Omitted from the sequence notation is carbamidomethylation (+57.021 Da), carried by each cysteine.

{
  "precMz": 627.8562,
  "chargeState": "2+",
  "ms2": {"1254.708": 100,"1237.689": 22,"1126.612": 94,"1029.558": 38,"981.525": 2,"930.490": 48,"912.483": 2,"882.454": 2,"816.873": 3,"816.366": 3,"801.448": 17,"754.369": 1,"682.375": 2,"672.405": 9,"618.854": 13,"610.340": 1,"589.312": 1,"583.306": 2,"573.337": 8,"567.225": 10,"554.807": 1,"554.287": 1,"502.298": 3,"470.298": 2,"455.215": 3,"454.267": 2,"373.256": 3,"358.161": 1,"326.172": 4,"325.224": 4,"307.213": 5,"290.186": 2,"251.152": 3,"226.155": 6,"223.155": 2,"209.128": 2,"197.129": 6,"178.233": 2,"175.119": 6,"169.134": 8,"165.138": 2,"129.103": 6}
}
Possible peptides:
1. KPVEEVAEVVR [99%]
PTMs: none | Chemical formula: C55H95N15O18 | Explained intensity: 87% | Organism: Trichoplusia ni | Order not shown by the fragments: none
Peak annotations: int(PV-CO) at 169.134; y1 at 175.119; int(PV) at 197.129; b2-NH3 at 209.128; b2 at 226.155; b3-H2O at 307.213; b3 at 325.224; int(PVE) at 326.172; int(VEE) at 358.161; y3 at 373.256; b4 at 454.267; int(PVEE) at 455.215; y4 at 502.298; int(PVEEV) at 554.287; y10-H2O++ at 554.807; y5 at 573.337; b5 at 583.306; prec-H2O++ at 618.854; y6 at 672.405; b6 at 682.375; y7 at 801.448; b8 at 882.454; y8-H2O at 912.483; y8 at 930.490; b9 at 981.525; y9 at 1029.558; y10 at 1126.612; prec at 1254.708

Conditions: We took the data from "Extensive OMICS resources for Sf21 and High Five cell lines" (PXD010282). Organisms in this study: Spodoptera frugiperda and Trichoplusia ni. Recorded for this sample: strain: High Five; material: cells; extract: tryptic peptides, high pH reversed-phase prefractionated; method: MaxQuant Andromeda peak list, HCD FTMS. Digestion protease: trypsin. Charge deconvolution was applied to those fragments whose charge was readable.